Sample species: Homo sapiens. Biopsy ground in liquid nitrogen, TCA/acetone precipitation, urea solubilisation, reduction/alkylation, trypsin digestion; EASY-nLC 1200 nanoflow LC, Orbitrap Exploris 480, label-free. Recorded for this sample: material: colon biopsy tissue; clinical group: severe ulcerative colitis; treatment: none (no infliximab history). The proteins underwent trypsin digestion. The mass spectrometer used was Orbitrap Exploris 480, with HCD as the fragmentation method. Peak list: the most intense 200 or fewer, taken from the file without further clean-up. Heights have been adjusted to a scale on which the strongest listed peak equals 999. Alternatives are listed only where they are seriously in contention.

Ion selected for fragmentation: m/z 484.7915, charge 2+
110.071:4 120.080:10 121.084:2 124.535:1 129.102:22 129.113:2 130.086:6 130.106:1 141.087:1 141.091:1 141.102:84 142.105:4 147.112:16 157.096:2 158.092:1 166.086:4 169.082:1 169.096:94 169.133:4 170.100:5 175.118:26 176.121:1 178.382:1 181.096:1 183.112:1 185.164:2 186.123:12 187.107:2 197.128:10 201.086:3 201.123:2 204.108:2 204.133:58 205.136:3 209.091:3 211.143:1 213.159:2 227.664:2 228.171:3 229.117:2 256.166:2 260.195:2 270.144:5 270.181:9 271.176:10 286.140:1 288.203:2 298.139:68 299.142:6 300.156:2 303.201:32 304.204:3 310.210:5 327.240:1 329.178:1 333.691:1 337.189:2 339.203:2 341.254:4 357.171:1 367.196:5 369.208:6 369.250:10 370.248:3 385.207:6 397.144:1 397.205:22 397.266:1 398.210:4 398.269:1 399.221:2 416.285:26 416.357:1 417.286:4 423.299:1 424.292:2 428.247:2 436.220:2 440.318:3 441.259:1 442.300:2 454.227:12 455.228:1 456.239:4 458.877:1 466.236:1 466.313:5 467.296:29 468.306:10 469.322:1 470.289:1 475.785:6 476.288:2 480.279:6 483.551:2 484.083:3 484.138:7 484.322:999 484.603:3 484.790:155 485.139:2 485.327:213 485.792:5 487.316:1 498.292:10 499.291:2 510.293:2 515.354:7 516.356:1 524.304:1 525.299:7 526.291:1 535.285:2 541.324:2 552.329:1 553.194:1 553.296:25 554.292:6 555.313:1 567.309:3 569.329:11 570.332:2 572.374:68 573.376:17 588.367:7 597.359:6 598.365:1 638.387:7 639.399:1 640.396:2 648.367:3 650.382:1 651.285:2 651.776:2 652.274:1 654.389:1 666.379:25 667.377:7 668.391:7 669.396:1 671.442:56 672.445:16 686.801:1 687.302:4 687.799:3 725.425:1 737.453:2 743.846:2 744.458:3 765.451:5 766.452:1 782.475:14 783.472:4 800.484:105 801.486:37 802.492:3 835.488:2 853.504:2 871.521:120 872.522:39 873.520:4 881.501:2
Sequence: PAEVGVLVGK
ID confidence: secure, 99%
Chemical formula: C44H77N11O13
Calculated monoisotopic mass: 967.5702 Da
Precursor mass error: -1.8 ppm
Explained intensity: 45%
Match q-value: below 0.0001
Protein: Profilin-1 (PFN1, P07737)
Measured neutral mass: 967.568 Da
Peptide ends: one end was not made by the enzyme
Order not shown by the fragments: none
Annotation: 129.10 = y1-H2O; 130.09 = y1-NH3; 130.11 = y1-H2O isotope; 141.10 = a2; 142.11 = a2 isotope; 147.11 = y1; 157.10 = VG internal; 169.10 = b2; 170.10 = b2 isotope; 185.16 = VL-CO internal; 186.12 = y2-H2O; 187.11 = y2-NH3; 201.09 = AE internal; 201.12 = EV-CO internal; 204.13 = y2; 205.14 = y2 isotope; 213.16 = VL internal; 229.12 = EV internal; 256.17 = VGV internal; 270.14 = a3; 270.18 = GVL internal; 286.14 = EVG internal; 298.14 = b3; 299.14 = b3 isotope; 300.16 = AEV internal; 303.20 = y3; 304.20 = y3 isotope; 369.25 = VGVL internal; 385.21 = EVGV internal; 397.21 = b4; 398.21 = b4 isotope; 416.29 = y4; 417.29 = y4 isotope; 436.22 = b5-H2O; 454.23 = b5; 455.23 = b5 isotope; 475.79 = parent-H2O 2+; 476.29 = parent-H2O 2+ isotope; 484.79 = parent 2+; 515.35 = y5; 516.36 = y5 isotope; 525.30 = a6; 535.29 = b6-H2O; 553.30 = b6; 572.37 = y6; 573.38 = y6 isotope; 638.39 = a7; 648.37 = b7-H2O; 666.38 = b7; 667.38 = b7 isotope; 671.44 = y7; 672.45 = y7 isotope; 737.45 = a8; 765.45 = b8; 766.45 = b8 isotope; 782.48 = y8-H2O; 783.47 = y8-H2O isotope; 800.48 = y8; 801.49 = y8 isotope; 802.49 = y8 2nd isotope; 853.50 = y9-H2O; 871.52 = y9; 872.52 = y9 isotope; 873.52 = y9 2nd isotope